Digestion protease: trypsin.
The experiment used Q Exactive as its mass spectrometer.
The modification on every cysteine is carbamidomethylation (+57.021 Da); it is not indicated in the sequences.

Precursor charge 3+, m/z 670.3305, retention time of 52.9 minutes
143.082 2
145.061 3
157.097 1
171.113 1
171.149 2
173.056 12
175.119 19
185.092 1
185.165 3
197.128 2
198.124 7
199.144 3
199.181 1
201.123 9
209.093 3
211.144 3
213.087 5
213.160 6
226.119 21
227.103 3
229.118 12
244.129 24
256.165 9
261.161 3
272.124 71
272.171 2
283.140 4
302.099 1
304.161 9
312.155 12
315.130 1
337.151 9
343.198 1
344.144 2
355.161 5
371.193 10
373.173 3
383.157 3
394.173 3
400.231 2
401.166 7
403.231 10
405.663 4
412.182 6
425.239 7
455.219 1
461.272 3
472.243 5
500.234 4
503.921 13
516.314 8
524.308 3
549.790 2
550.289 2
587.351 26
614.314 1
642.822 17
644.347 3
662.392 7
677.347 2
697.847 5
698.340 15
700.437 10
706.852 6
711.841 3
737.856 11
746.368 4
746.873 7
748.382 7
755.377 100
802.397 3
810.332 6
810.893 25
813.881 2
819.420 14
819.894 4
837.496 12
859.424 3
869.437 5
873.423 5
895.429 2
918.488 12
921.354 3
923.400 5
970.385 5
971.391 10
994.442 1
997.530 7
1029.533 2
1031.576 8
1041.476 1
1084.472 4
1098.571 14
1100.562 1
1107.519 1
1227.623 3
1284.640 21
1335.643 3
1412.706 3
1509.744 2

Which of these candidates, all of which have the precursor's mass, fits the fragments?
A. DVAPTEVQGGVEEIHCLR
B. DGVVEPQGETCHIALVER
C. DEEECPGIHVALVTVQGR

(B)
In terms of matched b and y ions, the counts are 1 for A, 24 for B and 1 for C.

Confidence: confident, 99%
What each peak is: 145.061: a2 | 157.097: int GV | 171.149: int VV-CO | 173.056: b2 | 175.119: y1 | 185.165: int LV-CO | 198.124: int PQ-CO | 199.144: int VV | 201.123: int VE-CO | 209.093: int EP-H2O | 213.160: int LV | 226.119: int PQ | 227.103: int EP | 229.118: int VE | 244.129: a3 | 256.165: int GVV | 272.124: b3 | 283.140: int PQG | 304.161: y2 | 315.130: int QGE | 337.151: int EPQ-H2O | 343.198: a4 | 355.161: int EPQ | 371.193: b4 | 403.231: y3 | 412.182: int EPQG | 425.239: int VVEP | 472.243: a5 | 500.234: b5 | 516.314: y4 | 549.790: y9++ | 550.289: y9++ iso1 | 587.351: y5 | 614.314: y10++ | 642.822: y11++ | 697.847: y12-H2O++ | 698.340: y12-NH3++ | 700.437: y6 | 706.852: y12++ | 746.368: y13-H2O++ | 746.873: y13-NH3++ | 755.377: y13++ | 810.893: y14-H2O++ | 819.894: y14++ | 837.496: y7 | 869.437: y15++ | 994.442: b10-H2O | 997.530: y8 | 1098.571: y9 | 1227.623: y10 | 1284.640: y11 | 1412.706: y12 | 1509.744: y13